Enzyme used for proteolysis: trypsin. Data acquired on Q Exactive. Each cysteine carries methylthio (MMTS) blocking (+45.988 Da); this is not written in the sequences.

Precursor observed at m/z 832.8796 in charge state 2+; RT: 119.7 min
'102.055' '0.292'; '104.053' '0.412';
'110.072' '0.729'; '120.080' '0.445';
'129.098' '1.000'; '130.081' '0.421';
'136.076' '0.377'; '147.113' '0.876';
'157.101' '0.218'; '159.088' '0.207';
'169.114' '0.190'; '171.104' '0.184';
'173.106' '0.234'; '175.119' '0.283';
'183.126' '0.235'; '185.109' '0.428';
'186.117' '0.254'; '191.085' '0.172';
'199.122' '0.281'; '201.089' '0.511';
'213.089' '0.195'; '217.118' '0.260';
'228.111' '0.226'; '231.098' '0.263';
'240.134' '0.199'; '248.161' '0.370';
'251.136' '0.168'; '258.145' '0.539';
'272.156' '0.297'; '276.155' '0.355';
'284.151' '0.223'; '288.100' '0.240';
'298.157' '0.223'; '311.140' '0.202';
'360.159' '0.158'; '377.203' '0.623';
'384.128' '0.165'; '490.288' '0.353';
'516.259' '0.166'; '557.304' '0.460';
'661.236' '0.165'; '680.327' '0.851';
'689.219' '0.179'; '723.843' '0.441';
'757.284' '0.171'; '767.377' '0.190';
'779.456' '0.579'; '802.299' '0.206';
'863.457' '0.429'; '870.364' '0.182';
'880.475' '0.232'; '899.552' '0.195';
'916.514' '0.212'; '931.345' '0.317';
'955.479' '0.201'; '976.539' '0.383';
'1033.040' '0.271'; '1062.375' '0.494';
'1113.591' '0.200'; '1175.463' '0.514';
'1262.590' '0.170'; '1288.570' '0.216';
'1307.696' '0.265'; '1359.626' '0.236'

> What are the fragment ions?
mz,ion
102.055,imm. E
104.053,imm. M
110.072,imm. H
147.113,y1
191.085,a2
231.098,internal TE
258.145,y2-H2O
276.155,y2
288.100,b3-H2O
377.203,y3
490.288,y4
557.304,y9²⁺
680.327,y11²⁺
689.219,b6
723.843,y12²⁺
757.284,internal PCHIEM
802.299,b7
863.457,y7
931.345,b8
976.539,y8
1062.375,b9
1113.591,y9
1175.463,b10
1262.590,y10
1288.570,b11
1359.626,y11

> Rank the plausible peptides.
MSSPCHIEMILTEK
Confidence: 99%
Not ruled out: n/a

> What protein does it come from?
Large ribosomal subunit protein uL22 (LOC107049046, A0A1D5PR40), residues 140 to 153 (not unique: other genes encoding it, 2).

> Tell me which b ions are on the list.
b6, b7, b8, b9, b10 and b11.

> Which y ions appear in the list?
y1, y2, y3, y4, y7, y8, y9, y10, y11 and y12.

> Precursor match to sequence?
The error is +0.3 ppm relative to the theoretical m/z of 832.8794.